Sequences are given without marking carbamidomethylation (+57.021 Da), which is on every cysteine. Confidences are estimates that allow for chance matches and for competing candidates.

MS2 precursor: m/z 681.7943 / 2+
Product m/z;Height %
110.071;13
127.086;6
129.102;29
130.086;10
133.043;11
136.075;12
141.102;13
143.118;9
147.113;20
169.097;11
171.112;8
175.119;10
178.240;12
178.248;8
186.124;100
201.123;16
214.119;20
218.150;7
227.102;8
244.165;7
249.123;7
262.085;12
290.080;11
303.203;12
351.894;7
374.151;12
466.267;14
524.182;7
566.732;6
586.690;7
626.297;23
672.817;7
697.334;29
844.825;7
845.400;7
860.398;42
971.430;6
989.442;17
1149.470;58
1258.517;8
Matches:
- NVCEYACYGVK 99%
Mods: only the fixed ones; Precursor error: -0.3 ppm; Share of listed intensity explained: 72%
Fragment ions:
* 129.102 = y1-18
* 130.086 = y1-17
* 133.043 = immonium C(cam)
* 136.075 = immonium Y
* 147.113 = y1
* 186.124 = a2
* 214.119 = b2
* 262.085 = int. CE-28
* 290.080 = int. CE
* 303.203 = y3
* 374.151 = b3
* 466.267 = y4
* 524.182 = int. CEYA
* 566.732 = y9-17^2
* 626.297 = y5
* 697.334 = y6
* 860.398 = y7
* 971.430 = y8-18
* 989.442 = y8
* 1149.470 = y9

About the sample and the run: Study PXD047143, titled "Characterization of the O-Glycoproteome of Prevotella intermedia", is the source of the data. This sample is of Prevotella intermedia ATCC 25611 = DSM 20706 origin. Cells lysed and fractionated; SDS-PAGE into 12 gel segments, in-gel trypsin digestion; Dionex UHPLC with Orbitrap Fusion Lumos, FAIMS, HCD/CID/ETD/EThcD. Sample details: strain: ATCC 25611. Enzyme used for proteolysis: trypsin. Spectra were acquired by HCD fragmentation; the instrument was Orbitrap Fusion Lumos.